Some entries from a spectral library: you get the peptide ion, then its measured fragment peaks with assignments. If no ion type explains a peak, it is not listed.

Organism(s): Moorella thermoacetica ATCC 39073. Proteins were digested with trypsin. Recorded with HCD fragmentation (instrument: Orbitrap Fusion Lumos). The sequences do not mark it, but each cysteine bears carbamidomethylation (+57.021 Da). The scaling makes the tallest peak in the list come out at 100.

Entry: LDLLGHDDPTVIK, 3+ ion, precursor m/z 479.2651
110.072,"15" <imm(H)>
129.102,"44" <y1-H2O>
130.087,"26" <y1-NH3>
147.113,"43" <y1>
201.124,"100" <a2>
229.119,"44" <b2>
260.197,"50" <y2>
314.207,"83" <a3>
462.746,"23" <y8++>
491.254,"42" <y9++>
547.798,"28" <y10++>
557.368,"48" <y5>
604.340,"20" <y11++>
661.853,"33" <y12++>
981.507,"25" <y9>
ID confidence: confident, 99%

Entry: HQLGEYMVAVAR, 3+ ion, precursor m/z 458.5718
110.072,"4" <imm(H)>
136.076,"42" <imm(Y)>
143.118,"13" <int(LG-CO)>
158.092,"7" <y1-NH3>
171.113,"9" <int(LG)>
175.119,"34" <y1>
187.072,"4" <int(GE)>
229.130,"13" <y2-NH3>
246.156,"11" <y2>
249.099,"4" <b2-NH3>
266.125,"21" <b2>
328.197,"5" <y3-NH3>
345.225,"26" <y3>
361.199,"7" <b3-H2O>
379.208,"6" <b3>
416.262,"100" <y4>
436.232,"6" <b4>
515.331,"77" <y5>
537.277,"4" <a5>
547.261,"4" <b5-H2O>
565.273,"42" <b5>
646.371,"21" <y6>
700.341,"12" <a6>
710.327,"4" <b6-H2O>
711.314,"4" <b6-NH3>
728.337,"62" <b6>
831.383,"4" <a7>
859.377,"26" <b7>
ID confidence: confident, 99%

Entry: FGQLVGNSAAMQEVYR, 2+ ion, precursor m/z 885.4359
120.081,"16" <imm(F)>
175.119,"20" <y1>
205.098,"9" <b2>
299.173,"11" <int(GQL)>
333.156,"57" <b3>
338.184,"9" <y2>
418.247,"8" <a4>
437.252,"9" <y3>
446.242,"15" <b4>
694.350,"10" <y5>
896.431,"17" <y7>
967.463,"15" <y8>
1054.498,"18" <y9>
1168.541,"17" <y10>
1225.563,"100" <y11>
1324.631,"39" <y12>
1437.718,"13" <y13>
ID confidence: confident, 99%

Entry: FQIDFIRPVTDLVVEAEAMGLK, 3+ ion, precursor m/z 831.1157
120.081,"100" <imm(F)>
129.103,"9" <y1-H2O>
147.113,"10" <y1>
201.088,"6" <int(EA)>
201.124,"9" <int(VT)>
229.118,"13" <int(ID)>
248.140,"6" <a2>
259.108,"31" <b2-NH3>
260.197,"7" <y2>
276.135,"95" <b2>
317.218,"33" <y3>
448.261,"23" <y4>
519.296,"26" <y5>
648.340,"14" <y6>
666.855,"9" <b11++>
719.381,"32" <y7>
848.419,"44" <y8>
864.471,"9" <y16++>
920.502,"13" <b7>
947.487,"60" <y9>
994.545,"20" <y18++>
1046.558,"14" <y10>
1052.060,"34" <y19++>
1108.605,"50" <y20++>
1109.107,"83" <y20++ isotope>
1164.614,"8" <b21-NH3++>
1332.697,"35" <b11>
1445.780,"14" <b12>
1544.844,"8" <b13>
1571.851,"7" <y15>
ID confidence: confident, 99%